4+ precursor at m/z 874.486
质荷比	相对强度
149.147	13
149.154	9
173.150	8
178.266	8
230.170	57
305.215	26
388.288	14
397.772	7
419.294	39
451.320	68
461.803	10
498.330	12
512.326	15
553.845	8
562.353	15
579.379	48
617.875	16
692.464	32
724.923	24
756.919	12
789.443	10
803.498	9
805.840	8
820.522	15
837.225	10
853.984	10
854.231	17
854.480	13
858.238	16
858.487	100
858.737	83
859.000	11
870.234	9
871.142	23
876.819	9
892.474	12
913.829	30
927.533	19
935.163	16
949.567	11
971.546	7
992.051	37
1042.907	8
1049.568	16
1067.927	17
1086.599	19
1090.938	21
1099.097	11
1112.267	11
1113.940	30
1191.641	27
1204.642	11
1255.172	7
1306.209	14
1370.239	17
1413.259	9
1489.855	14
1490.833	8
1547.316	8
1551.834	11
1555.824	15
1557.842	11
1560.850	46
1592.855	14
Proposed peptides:
1. [TMTpro]-GK[TMTpro]QTM[Oxidation]QVDEHARPQTTLEQLQK[TMTpro] [99%]
Elemental formula: C131[13C]21H255N37[15N]6O47S | Share of listed intensity explained: 47% | Backbone bonds with an ion: 14 of 21 | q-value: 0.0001 | Species: Mus musculus | Measured neutral mass: 3493.915 Da
Marked peaks:
858.487: p-CH4SO^4
858.737: p-CH4SO^4 M+1
451.320: y1
579.379: y2
992.051: y14^2
692.464: y3
305.215: cleaved tag
927.533: y13^2
935.163: b19^3
1049.568: y15^2
820.522: y4
562.353: y2-NH3
512.326: b4^2
1489.855: y10
756.919: b8^2
892.474: b18^3
949.567: y5
1099.097: y16^2
859.000: y12^2
461.803: b3^2
803.498: y4-NH3
870.234: p-NH3^4
397.772: b2^2

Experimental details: The sample is from Mus musculus. Sample details: material: heart. Protein digestion was performed with trypsin. Data were collected with HCD fragmentation on Orbitrap Fusion Lumos.